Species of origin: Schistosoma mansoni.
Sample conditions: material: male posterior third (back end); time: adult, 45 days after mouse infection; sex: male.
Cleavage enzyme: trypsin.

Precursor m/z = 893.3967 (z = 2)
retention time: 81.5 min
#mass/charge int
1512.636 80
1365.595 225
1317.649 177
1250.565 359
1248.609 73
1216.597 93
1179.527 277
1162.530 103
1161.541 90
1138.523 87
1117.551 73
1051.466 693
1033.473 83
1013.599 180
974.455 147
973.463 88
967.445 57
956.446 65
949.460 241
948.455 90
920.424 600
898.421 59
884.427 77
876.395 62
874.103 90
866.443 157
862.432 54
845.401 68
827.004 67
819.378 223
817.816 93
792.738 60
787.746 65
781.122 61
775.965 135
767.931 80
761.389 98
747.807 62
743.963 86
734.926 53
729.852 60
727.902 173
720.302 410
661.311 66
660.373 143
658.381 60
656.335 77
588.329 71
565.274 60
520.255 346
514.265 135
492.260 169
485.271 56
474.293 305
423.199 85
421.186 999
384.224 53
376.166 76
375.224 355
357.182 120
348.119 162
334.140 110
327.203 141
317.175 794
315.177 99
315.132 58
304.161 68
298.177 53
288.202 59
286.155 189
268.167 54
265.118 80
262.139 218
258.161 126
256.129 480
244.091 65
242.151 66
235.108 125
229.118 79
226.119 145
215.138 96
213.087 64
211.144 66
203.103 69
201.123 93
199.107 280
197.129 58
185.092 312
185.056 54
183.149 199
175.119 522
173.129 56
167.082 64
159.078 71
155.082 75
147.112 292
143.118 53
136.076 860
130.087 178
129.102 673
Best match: TTAFDAQMTVGQAC(cam)ER
Confidence: firm
Chemical formula: C72H116N22O27S2 | Theoretical neutral mass: 1784.7822 Da | Error: -1.9 ppm | Intensity explained: 26% | Bond coverage: 10 of 15 | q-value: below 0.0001
Assigned peaks: 175.119 is y1, 304.161 is y2, 720.302 is y6, 819.378 is y7, 920.424 is y8, 1051.466 is y9, 1179.527 is y10, 1250.565 is y11, 1365.595 is y12, 203.103 is b2, 185.092 is b2-H2O, 256.129 is b3-H2O, 315.132 is int DAQ, 334.140 is int AFD